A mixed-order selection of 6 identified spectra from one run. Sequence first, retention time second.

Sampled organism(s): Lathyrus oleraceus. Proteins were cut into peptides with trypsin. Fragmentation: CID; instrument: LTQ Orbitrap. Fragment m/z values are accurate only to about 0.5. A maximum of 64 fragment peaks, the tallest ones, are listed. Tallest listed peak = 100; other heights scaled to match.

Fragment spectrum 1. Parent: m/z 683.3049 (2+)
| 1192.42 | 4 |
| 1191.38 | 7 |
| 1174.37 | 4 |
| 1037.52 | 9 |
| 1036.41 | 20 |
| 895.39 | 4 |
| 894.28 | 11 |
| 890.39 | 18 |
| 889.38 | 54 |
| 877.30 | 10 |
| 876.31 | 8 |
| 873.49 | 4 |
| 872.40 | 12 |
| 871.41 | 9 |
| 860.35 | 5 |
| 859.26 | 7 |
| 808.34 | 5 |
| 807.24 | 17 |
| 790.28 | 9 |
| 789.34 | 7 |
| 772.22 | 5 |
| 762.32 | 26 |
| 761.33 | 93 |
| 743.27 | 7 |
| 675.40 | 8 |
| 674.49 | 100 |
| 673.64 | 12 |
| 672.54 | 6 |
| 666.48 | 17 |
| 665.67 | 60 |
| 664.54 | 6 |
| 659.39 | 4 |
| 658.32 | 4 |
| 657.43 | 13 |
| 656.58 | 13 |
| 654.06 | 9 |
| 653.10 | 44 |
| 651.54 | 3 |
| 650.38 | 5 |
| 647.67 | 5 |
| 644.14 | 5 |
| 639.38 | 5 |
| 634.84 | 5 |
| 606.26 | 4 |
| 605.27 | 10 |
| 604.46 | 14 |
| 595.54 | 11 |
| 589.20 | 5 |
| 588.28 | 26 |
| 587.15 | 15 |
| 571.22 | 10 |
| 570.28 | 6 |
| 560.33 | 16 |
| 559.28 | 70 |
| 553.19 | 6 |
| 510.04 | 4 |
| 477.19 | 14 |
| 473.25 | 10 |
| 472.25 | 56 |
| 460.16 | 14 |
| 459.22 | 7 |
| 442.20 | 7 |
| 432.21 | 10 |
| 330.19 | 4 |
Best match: ASGNFQSDSPAER (confidence 0.99)
Assigned peaks:
330.19: b4
459.22: b5-H2O
460.16: b5-NH3
472.25: y4
473.25: y4 iso1
477.19: b5
559.28: y5
560.33: y5 iso1
587.15: b6-H2O
588.28: b6-NH3
589.20: b6-NH3 iso1
604.46: y11++
605.27: b6
606.26: b6 iso1
674.49: precursor-H2O++
743.27: y7-H2O
761.33: y7
762.32: y7 iso1
789.34: b8-H2O
790.28: b8-NH3
807.24: b8
808.34: b8 iso1
871.41: y8-H2O
872.40: y8-NH3
873.49: y8-NH3 iso1
876.31: b9-H2O
877.30: b9-NH3
889.38: y8
890.39: y8 iso1
894.28: b9
895.39: b9 iso1
1036.41: y9
1037.52: y9 iso1
1174.37: b12-NH3
1191.38: b12
1192.42: b12 iso1
RT (min): 69.4

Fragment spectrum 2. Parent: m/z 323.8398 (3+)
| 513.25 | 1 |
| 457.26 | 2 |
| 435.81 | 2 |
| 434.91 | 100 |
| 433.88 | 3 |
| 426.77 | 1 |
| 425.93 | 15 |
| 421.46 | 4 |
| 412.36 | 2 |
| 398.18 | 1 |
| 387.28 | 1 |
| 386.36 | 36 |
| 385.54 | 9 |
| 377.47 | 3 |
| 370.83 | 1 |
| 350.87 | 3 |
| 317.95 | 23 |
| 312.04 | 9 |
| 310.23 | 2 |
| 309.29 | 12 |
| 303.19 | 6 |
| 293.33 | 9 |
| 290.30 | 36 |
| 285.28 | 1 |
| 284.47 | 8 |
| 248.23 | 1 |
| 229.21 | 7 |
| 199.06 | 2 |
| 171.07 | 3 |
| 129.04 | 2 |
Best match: TPADKFYK (confidence 0.99)
Assigned peaks:
171.07: a2
199.06: b2
229.21: y3++
290.30: y7+++
293.33: y4++
317.95: precursor-H2O+++
350.87: y5++
386.36: y6++
425.93: y7-H2O++
434.91: y7++
513.25: b5
RT (min): 75.6

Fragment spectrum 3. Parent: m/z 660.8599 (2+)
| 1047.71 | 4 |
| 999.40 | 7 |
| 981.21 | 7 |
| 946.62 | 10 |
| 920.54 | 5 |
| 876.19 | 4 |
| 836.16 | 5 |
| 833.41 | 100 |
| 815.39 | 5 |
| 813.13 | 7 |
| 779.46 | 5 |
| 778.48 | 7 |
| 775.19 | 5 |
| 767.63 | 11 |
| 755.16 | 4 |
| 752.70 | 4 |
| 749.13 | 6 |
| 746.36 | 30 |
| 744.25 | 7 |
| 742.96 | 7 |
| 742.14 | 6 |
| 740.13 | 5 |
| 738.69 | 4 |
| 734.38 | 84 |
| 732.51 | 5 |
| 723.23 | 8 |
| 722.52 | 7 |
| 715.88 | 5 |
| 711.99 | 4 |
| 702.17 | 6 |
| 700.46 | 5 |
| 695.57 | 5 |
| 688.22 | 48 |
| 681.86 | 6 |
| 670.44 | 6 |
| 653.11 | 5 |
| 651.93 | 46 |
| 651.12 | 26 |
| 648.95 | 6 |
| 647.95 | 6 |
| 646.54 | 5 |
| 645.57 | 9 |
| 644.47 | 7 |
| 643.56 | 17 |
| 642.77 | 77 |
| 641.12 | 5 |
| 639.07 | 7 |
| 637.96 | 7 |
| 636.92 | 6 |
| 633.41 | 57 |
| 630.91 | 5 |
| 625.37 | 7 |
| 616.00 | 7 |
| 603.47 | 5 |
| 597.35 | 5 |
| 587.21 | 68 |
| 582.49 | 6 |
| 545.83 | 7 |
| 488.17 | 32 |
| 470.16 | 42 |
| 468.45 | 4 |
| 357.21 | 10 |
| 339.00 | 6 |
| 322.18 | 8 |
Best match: (ac)-SGSTIVTPTIFR (confidence 0.99)
Assigned peaks:
322.18: y2
357.21: b4-H2O
470.16: b5-H2O
488.17: b5
587.21: b6
633.41: y5
651.93: precursor-H2O++
688.22: b7
734.38: y6
815.39: y7-H2O
833.41: y7
946.62: y8
999.40: b10
RT (min): 104.6

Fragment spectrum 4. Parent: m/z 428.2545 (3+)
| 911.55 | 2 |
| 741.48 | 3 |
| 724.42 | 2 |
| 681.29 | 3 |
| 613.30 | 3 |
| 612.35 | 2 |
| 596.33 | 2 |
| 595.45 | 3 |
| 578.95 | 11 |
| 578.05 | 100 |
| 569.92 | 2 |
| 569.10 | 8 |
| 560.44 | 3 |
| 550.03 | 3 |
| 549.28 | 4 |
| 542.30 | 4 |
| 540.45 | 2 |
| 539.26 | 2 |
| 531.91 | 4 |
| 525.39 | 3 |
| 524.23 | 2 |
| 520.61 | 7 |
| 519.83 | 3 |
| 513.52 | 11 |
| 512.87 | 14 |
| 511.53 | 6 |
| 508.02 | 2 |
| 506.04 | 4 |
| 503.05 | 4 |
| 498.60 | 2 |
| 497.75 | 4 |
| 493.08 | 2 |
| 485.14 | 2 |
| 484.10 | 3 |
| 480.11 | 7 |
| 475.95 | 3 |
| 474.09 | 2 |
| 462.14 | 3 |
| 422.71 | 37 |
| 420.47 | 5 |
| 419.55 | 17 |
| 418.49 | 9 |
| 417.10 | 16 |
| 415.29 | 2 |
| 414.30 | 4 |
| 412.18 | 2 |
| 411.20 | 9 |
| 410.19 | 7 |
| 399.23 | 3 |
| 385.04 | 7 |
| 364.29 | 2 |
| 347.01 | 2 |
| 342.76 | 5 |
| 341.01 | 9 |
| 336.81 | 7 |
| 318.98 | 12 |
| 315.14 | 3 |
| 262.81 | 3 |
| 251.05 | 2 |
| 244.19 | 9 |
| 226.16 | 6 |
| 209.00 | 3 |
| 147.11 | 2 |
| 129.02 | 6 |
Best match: KGLEQGKQVAPK (confidence 0.99)
Assigned peaks:
226.16: y2-H2O
244.19: y2
315.14: y3
364.29: y7++
411.20: b4-NH3
412.18: b4-NH3 iso1
414.30: y4
542.30: y5
549.28: y10++
578.05: y11++
613.30: b6
741.48: b7
RT (min): 42.4

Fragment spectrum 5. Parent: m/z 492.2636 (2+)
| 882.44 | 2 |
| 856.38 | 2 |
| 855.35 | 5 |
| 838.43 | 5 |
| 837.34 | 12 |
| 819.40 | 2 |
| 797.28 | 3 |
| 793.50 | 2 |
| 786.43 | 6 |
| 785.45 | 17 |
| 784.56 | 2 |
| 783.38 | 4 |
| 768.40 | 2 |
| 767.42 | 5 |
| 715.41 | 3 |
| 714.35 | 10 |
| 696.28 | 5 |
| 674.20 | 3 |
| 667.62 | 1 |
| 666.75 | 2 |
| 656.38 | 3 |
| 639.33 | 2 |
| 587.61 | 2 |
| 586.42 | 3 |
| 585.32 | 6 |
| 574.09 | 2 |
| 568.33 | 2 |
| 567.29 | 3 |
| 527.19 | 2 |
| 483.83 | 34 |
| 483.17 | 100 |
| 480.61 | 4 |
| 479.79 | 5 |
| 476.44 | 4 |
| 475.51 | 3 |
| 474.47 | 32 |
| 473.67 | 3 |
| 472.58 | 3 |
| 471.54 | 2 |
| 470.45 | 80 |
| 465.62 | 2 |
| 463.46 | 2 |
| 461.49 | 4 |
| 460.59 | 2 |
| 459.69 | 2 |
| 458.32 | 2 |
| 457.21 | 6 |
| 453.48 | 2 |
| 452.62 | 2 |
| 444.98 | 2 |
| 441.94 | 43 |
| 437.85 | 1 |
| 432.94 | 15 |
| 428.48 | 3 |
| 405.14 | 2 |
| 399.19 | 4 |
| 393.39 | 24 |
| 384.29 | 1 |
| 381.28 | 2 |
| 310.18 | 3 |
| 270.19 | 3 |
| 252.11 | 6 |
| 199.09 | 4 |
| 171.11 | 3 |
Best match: TPAEKFYK (confidence 0.99)
Assigned peaks:
171.11: a2
199.09: b2
252.11: b3-H2O
270.19: b3
310.18: y2
393.39: y6++
399.19: b4
432.94: y7-H2O++
441.94: y7++
457.21: y3
458.32: y3 iso1
483.17: precursor-H2O++
567.29: y4-H2O
585.32: y4
586.42: y4 iso1
656.38: b6-H2O
696.28: y5-H2O
714.35: y5
715.41: y5 iso1
767.42: y6-H2O
785.45: y6
786.43: y6 iso1
819.40: b7-H2O
837.34: b7
838.43: b7 iso1
882.44: y7
RT (min): 74.4

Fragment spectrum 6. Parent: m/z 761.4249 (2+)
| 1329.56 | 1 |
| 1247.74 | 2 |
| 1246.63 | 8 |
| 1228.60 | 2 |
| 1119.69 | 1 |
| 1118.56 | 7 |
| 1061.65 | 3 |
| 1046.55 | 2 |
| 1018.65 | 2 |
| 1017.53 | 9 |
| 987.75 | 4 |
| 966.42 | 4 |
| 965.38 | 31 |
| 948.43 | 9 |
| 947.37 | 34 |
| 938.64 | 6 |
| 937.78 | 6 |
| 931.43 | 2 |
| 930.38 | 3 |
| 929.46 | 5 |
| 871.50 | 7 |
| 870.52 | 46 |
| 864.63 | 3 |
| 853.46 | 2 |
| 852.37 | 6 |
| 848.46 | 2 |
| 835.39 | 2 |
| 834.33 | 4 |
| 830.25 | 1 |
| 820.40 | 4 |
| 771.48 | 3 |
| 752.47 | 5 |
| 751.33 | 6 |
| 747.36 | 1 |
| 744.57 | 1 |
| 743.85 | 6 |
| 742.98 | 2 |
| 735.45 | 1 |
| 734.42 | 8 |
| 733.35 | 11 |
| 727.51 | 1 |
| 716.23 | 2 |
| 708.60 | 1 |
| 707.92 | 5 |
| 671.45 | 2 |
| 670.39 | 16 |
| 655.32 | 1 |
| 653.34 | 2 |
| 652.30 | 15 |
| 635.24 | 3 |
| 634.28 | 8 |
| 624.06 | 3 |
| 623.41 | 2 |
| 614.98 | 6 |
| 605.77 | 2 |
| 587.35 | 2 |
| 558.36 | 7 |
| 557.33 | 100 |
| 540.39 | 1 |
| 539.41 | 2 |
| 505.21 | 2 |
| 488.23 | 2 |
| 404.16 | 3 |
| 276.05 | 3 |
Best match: FQQTFVTIPATLR (confidence 0.99)
Assigned peaks:
276.05: b2
404.16: b3
505.21: b4
557.33: y5
558.36: y5 iso1
624.06: y11++
634.28: b5-H2O
652.30: b5
670.39: y6
671.45: y6 iso1
733.35: b6-H2O
751.33: b6
771.48: y7
834.33: b7-H2O
852.37: b7
870.52: y8
871.50: y8 iso1
947.37: b8-H2O
965.38: b8
966.42: b8 iso1
1017.53: y9
1018.65: y9 iso1
1118.56: y10
1119.69: y10 iso1
1246.63: y11
1247.74: y11 iso1
RT (min): 101.8